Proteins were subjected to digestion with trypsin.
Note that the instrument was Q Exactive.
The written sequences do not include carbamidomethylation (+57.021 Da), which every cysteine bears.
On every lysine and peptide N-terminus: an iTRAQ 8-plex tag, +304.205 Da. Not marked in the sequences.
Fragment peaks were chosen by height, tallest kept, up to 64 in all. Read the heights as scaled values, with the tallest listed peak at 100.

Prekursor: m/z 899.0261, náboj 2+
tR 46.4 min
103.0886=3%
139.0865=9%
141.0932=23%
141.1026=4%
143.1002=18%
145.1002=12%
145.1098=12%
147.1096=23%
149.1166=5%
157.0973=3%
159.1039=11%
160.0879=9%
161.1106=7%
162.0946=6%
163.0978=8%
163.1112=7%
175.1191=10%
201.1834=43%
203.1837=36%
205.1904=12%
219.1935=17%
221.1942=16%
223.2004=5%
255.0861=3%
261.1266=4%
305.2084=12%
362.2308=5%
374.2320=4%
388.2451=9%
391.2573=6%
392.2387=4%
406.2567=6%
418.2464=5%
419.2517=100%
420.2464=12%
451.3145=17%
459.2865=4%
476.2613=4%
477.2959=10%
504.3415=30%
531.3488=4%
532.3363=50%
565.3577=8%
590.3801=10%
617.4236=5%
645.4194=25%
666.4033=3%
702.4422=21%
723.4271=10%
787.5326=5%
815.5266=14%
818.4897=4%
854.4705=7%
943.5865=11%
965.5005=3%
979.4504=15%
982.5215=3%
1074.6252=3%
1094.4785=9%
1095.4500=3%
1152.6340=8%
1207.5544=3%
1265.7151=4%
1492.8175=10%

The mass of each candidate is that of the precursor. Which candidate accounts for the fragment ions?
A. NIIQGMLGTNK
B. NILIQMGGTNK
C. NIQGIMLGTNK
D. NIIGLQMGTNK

D: NIIGLQMGTNK.

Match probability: 99%
Assignments:
mz,ion
391.2573,a1
419.2517,b1
451.3145,y1
504.3415,a2
532.3363,b2
565.3577,y2
617.4236,a3
645.4194,b3
666.4033,y3
702.4422,b4
723.4271,y4
787.5326,a5
815.5266,b5
854.4705,y5
943.5865,b6
965.5005,y6-17
982.5215,y6
1074.6252,b7
1152.6340,y8
1265.7151,y9